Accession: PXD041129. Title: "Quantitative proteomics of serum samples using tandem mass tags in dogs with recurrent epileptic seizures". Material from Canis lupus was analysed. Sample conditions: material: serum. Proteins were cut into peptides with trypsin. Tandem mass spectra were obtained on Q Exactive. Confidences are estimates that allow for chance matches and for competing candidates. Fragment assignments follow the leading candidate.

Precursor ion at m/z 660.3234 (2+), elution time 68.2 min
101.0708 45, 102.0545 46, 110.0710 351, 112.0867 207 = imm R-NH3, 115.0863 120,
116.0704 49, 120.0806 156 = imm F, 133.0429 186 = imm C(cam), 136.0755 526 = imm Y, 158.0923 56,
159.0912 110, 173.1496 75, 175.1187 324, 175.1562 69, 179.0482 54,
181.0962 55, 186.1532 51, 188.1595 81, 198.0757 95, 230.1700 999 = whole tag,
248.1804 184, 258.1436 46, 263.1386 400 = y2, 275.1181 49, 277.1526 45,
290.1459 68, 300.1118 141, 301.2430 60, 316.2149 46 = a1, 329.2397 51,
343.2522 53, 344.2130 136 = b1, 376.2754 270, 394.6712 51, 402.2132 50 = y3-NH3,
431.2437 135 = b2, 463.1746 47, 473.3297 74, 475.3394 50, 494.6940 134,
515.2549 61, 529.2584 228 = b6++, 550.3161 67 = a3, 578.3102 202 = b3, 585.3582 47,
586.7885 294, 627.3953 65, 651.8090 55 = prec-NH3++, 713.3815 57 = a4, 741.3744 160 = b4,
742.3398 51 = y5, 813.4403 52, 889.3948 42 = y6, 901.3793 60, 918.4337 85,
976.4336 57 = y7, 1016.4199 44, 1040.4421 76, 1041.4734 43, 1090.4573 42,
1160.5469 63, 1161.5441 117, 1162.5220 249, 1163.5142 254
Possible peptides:
* (tmt)-NSFYC(cam)RPF - 95%
Modifications: a TMT 6/10/11-plex tag on the N-terminus and carbamidomethylation on C5
Theoretical neutral mass: 1318.6331 Da
Share of listed intensity explained: 46%
Backbone bonds with an ion: 5 of 7
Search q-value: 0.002
Precursor neutral mass: 1318.632 Da
Order not shown by the fragments: C5-R6, P7-F8